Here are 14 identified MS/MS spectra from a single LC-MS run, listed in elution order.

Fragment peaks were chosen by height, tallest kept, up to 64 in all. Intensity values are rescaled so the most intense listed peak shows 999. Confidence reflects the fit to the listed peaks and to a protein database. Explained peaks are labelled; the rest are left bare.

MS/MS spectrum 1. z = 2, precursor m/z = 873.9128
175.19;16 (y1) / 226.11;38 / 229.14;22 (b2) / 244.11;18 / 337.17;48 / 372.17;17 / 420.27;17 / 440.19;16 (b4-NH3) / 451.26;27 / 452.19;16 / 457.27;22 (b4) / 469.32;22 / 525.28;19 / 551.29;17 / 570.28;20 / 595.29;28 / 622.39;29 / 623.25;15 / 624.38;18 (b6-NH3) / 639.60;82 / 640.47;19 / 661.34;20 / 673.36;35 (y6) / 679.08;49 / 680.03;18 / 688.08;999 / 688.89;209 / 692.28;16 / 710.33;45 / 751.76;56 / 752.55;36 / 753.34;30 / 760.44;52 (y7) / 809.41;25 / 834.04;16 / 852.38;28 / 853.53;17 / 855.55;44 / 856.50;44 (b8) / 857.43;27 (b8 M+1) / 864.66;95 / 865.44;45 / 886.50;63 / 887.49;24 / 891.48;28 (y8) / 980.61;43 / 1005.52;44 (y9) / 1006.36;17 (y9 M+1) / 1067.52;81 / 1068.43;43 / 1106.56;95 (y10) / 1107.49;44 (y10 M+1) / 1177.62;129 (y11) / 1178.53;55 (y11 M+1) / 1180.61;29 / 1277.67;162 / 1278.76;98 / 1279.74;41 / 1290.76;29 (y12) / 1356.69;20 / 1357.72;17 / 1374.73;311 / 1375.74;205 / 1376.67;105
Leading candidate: VENNLATNMSGGQQQR
P(correct): 0.90
Intensity explained: 17%
Bond coverage: 9 of 15

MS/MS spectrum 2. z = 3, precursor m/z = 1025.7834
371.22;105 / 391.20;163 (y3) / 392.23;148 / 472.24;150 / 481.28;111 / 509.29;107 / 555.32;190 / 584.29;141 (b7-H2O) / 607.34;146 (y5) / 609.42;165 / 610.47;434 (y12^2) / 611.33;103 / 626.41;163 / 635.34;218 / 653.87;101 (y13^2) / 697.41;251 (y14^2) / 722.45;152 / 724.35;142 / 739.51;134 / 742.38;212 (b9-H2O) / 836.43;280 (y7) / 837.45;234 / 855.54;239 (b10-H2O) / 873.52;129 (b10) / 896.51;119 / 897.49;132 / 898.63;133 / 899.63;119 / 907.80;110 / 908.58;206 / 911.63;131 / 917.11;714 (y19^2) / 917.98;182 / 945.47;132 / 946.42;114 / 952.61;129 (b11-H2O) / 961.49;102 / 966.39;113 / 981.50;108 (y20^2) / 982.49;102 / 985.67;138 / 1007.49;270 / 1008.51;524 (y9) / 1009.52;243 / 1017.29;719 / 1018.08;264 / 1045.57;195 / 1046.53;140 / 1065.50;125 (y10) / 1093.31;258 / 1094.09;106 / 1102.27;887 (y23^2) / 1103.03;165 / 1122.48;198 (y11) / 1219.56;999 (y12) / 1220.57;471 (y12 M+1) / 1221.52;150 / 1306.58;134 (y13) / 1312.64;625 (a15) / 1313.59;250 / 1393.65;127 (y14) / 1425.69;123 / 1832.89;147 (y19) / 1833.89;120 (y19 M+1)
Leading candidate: SAPTSTGGTIPGSEPGNGNSSPGGGDTQTDTDR
P(correct): 0.90
Intensity explained: 52%
Bond coverage: 12 of 32

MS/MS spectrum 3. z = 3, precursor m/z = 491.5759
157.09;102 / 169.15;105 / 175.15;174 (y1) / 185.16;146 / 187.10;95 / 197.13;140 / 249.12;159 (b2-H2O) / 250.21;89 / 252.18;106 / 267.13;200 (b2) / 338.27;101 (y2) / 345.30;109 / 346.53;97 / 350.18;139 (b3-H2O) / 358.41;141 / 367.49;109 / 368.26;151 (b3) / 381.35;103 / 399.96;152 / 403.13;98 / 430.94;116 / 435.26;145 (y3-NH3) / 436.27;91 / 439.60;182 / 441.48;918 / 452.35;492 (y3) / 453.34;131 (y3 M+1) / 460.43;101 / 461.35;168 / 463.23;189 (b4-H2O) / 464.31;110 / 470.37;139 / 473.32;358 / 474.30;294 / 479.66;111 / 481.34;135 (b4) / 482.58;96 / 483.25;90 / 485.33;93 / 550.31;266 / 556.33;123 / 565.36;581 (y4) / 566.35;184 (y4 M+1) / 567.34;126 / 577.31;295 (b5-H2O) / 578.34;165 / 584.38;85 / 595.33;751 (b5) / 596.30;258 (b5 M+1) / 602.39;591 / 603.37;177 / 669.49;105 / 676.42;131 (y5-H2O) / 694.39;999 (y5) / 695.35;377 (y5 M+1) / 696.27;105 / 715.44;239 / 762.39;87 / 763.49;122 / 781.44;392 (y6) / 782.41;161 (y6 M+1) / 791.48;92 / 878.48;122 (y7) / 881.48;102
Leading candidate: EHTLNPSEINYR
P(correct): 0.99
Intensity explained: 48%
Bond coverage: 10 of 11

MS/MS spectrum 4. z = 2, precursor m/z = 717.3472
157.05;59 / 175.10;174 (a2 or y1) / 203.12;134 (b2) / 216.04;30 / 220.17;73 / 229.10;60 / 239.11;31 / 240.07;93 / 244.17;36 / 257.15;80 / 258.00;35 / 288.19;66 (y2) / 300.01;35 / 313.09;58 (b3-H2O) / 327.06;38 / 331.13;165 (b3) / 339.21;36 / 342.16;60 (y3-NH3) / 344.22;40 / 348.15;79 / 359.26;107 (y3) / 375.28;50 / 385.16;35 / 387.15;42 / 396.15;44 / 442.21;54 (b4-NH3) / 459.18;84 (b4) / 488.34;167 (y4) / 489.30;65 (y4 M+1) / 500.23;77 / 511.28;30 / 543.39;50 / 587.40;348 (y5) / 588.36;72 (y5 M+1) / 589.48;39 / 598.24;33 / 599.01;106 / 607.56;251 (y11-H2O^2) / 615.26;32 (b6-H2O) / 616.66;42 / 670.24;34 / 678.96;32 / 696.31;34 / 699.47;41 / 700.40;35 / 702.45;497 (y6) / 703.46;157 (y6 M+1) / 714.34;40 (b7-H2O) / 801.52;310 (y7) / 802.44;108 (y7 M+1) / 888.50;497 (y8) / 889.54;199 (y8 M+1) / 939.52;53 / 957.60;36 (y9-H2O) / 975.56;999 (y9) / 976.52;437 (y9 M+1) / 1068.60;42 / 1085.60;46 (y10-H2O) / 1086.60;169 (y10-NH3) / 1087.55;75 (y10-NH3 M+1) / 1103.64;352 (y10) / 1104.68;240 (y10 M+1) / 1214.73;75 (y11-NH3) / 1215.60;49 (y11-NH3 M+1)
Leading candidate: SDQQSSVDVEAIR
P(correct): 0.99
Intensity explained: 80%
Bond coverage: 10 of 12

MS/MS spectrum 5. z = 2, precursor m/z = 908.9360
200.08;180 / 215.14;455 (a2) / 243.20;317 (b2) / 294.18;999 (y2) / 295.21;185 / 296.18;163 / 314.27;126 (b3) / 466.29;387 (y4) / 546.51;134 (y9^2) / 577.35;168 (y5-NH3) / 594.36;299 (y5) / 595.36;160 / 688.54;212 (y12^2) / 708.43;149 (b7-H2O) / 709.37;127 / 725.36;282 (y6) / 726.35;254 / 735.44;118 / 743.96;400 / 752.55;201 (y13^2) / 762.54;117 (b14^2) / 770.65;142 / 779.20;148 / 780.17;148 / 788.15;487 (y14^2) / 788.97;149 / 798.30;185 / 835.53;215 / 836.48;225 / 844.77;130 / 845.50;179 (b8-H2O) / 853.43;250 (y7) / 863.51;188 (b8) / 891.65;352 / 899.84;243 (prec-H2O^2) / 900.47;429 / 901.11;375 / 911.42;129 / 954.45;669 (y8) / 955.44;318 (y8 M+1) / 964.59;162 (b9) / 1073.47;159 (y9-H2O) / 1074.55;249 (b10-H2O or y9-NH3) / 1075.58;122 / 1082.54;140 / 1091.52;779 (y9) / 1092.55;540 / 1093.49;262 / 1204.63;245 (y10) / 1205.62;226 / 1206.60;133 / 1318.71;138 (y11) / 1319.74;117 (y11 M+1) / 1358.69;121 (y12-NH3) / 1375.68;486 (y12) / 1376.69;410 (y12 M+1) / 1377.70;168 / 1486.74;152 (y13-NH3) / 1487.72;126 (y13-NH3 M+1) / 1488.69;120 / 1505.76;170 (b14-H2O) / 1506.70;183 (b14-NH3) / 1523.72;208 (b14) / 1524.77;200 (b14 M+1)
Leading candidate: ELAQGNLHTQMQGDFK
P(correct): 0.99
Intensity explained: 63%
Bond coverage: 12 of 15

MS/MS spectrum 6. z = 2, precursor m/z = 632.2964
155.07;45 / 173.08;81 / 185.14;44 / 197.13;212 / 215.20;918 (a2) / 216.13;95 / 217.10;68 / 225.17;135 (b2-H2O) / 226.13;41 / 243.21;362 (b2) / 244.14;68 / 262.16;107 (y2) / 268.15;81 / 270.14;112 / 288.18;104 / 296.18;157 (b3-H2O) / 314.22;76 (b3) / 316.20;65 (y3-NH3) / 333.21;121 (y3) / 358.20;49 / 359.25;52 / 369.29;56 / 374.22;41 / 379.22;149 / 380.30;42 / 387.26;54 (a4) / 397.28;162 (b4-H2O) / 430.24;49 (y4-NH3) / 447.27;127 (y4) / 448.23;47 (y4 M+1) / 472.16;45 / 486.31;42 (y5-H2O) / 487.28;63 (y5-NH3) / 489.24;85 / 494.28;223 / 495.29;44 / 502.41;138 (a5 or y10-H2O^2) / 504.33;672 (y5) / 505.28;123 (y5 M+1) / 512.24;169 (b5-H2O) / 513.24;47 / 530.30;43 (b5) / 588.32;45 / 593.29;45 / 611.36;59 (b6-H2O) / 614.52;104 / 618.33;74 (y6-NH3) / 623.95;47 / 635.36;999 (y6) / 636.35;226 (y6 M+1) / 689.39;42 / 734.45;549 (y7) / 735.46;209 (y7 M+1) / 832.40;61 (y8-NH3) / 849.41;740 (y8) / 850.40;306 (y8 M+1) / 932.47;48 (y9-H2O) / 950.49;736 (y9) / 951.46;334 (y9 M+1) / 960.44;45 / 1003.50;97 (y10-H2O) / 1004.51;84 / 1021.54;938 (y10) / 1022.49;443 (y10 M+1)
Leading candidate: ELATDVMGNADK
P(correct): 0.99
Intensity explained: 81%
Bond coverage: 9 of 11

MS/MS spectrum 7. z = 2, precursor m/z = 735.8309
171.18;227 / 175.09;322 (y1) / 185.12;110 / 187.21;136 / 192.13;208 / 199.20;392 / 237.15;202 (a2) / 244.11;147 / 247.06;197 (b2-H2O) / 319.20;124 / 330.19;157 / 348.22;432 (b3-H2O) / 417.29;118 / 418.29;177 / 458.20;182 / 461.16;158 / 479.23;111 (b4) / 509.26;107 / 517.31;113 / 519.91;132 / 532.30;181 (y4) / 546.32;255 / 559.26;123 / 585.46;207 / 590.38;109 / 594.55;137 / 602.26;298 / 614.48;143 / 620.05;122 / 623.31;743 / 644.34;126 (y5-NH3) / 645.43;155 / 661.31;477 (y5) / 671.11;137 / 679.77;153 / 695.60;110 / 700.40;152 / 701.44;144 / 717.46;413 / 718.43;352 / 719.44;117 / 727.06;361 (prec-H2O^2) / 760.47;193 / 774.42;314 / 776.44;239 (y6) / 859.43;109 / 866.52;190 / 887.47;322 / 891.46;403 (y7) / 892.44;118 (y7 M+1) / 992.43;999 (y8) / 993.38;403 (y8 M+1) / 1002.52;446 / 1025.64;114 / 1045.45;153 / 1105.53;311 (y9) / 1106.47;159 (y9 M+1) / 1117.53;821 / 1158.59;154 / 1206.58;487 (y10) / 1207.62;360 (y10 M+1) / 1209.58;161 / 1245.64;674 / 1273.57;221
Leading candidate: YTTLTDDEIEDR
P(correct): 0.99
Intensity explained: 37%
Bond coverage: 8 of 11

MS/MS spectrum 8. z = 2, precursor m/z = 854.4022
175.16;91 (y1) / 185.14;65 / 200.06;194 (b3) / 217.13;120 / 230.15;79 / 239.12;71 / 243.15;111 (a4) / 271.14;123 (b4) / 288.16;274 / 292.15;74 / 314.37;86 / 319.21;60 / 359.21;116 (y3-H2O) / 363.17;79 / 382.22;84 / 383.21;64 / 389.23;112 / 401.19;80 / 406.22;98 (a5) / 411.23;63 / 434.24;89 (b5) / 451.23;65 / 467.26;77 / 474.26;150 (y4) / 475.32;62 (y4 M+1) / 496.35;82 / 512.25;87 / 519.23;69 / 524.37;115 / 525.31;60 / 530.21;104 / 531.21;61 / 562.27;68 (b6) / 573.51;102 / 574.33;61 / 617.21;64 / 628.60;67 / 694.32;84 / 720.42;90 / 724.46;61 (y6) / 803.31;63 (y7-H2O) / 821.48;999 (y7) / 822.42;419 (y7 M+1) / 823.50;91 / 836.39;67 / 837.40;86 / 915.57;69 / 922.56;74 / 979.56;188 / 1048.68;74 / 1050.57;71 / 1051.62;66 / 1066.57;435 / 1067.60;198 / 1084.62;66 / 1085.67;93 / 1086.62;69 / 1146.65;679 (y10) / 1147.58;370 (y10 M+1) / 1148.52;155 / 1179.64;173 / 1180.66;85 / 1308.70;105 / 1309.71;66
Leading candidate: AGAAYQPLDPSYPSDR
P(correct): 0.99
Intensity explained: 44%
Bond coverage: 8 of 15

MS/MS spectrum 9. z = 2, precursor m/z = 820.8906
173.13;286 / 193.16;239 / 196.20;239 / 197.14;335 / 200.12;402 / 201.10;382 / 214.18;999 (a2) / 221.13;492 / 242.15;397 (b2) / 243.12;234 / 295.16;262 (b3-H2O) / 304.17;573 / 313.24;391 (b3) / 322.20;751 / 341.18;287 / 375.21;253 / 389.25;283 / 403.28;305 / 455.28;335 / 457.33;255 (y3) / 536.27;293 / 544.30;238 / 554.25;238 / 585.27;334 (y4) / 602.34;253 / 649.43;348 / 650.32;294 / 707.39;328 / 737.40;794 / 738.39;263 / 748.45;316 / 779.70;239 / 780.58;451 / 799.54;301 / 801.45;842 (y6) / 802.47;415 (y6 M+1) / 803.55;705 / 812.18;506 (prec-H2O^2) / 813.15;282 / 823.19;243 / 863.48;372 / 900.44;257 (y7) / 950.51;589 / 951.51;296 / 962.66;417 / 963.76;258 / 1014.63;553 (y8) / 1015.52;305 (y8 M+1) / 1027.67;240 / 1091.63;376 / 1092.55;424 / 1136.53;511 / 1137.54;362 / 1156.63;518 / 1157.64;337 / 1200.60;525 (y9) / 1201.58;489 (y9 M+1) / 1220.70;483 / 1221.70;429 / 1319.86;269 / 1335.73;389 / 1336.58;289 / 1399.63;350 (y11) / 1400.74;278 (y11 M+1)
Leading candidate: QIAQWNVSEQM[Oxidation]YK
P(correct): 0.98
Intensity explained: 29%
Bond coverage: 8 of 12

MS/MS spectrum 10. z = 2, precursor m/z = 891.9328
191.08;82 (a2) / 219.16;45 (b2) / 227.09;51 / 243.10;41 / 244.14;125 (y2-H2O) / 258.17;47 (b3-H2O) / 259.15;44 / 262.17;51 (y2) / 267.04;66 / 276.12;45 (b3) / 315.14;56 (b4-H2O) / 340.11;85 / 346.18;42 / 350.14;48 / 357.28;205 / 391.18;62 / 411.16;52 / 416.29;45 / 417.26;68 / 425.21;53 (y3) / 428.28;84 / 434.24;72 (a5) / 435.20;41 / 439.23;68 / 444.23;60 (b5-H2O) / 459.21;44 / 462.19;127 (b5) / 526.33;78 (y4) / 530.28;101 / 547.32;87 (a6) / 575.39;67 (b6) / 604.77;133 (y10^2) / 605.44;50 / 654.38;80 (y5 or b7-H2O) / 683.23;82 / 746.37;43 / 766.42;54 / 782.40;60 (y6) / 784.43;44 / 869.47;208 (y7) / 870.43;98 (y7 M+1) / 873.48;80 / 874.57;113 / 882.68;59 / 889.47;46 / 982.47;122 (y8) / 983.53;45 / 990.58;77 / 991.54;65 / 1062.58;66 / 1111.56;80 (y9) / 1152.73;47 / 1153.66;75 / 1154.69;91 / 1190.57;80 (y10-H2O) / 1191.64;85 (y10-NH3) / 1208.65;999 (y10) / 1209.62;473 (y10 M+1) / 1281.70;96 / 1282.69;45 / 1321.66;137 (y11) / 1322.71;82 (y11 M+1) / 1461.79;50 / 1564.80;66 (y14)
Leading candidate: AFGGELPEISQQTYDK
P(correct): 0.99
Intensity explained: 61%
Bond coverage: 11 of 15

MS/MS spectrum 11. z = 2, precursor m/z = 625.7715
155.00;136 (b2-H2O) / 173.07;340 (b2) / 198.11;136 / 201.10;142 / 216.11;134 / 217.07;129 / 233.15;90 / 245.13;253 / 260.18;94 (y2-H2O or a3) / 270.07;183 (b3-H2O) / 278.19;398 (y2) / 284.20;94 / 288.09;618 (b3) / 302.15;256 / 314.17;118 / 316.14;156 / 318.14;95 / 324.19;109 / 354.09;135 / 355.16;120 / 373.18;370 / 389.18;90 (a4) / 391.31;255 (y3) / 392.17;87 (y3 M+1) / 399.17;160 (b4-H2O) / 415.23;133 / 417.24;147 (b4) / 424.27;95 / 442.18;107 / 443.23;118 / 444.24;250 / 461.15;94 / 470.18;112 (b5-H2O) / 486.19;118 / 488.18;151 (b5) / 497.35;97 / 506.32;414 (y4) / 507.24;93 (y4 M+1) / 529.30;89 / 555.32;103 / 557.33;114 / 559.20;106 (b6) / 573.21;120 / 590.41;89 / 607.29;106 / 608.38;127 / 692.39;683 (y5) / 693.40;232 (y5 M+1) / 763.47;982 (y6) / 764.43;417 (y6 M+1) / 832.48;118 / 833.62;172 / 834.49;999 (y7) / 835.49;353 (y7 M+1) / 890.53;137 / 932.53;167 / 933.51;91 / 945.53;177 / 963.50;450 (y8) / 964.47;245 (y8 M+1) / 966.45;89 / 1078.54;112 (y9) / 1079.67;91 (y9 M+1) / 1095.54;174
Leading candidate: DGDEAAWDIMK
P(correct): 0.99
Intensity explained: 60%
Bond coverage: 8 of 10

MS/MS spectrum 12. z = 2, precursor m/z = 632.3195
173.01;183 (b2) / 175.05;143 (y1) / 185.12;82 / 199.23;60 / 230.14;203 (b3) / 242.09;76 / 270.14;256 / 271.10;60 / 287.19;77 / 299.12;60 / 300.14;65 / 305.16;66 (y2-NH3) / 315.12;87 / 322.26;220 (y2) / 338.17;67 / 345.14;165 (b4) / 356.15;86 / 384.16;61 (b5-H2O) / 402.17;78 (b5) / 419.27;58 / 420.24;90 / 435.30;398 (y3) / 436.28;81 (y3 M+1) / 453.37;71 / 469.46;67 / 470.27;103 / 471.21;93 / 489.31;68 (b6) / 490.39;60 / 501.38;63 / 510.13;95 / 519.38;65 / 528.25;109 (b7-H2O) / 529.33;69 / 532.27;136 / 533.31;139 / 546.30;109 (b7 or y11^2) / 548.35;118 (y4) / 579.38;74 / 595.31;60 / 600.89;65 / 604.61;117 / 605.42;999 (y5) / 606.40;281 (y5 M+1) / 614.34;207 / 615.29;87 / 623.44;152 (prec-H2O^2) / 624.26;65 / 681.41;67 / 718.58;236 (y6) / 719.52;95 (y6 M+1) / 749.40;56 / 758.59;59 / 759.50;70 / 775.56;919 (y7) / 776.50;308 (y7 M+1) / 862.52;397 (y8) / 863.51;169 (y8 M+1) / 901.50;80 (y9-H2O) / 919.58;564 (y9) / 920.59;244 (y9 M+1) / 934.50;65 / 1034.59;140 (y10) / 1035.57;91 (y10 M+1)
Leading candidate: DGGDGSGIGIIFR
P(correct): 0.99
Intensity explained: 68%
Bond coverage: 11 of 12

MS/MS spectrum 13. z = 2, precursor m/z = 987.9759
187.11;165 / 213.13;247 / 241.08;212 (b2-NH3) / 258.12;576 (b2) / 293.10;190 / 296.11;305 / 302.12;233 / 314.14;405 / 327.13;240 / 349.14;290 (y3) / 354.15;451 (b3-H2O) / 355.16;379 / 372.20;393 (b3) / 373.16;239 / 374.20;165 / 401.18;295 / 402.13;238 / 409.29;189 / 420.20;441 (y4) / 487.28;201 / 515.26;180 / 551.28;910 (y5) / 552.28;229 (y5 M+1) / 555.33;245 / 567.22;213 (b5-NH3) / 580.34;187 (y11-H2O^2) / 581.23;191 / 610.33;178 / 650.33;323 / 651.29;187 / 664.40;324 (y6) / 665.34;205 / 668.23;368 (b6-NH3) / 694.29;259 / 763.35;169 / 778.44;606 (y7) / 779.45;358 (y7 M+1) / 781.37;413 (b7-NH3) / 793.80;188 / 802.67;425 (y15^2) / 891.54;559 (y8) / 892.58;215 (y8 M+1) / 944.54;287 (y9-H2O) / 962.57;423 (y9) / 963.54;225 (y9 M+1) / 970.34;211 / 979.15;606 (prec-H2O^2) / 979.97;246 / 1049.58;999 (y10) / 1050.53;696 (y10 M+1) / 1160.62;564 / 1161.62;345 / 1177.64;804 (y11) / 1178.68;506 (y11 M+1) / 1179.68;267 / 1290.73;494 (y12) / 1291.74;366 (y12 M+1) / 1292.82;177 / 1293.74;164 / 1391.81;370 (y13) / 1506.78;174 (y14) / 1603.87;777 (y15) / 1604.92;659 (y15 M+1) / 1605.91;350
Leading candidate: QENPDTLQSALNIMASDK
P(correct): 0.99
Intensity explained: 65%
Bond coverage: 14 of 17

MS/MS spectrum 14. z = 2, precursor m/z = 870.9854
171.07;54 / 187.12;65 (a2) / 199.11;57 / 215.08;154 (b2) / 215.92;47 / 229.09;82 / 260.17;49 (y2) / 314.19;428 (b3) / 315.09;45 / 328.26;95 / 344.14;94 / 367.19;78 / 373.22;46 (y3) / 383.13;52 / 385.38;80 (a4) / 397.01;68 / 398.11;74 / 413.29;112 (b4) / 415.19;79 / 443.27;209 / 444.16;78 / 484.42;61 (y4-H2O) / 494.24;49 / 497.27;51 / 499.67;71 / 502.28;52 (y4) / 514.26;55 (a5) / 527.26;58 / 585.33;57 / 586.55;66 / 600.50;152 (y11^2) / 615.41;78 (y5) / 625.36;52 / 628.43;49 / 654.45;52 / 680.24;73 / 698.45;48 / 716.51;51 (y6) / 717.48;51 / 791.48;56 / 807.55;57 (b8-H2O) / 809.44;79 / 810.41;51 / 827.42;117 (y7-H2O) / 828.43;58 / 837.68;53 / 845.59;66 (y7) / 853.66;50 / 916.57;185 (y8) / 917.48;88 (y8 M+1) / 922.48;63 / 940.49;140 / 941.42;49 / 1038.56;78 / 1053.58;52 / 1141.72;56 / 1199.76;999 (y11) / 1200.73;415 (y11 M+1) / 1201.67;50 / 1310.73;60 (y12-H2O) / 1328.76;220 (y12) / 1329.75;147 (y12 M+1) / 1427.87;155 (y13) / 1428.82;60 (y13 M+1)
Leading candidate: VDVVEPSVAETIEILK
P(correct): 0.99
Intensity explained: 60%
Bond coverage: 11 of 15

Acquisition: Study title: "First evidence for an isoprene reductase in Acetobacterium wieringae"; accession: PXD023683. Sample conditions: organism: enrichment culture (Acetobacterium wieringae and Comamonas sp.); material: cells; medium: H2/bicarbonate minimal medium; treatment: no isoprene; time: 10 days. The sample was digested using trypsin. Mass spectrometer Orbitrap Fusion Lumos, fragmentation HCD. Expect fragment mass errors of up to 0.5 m/z.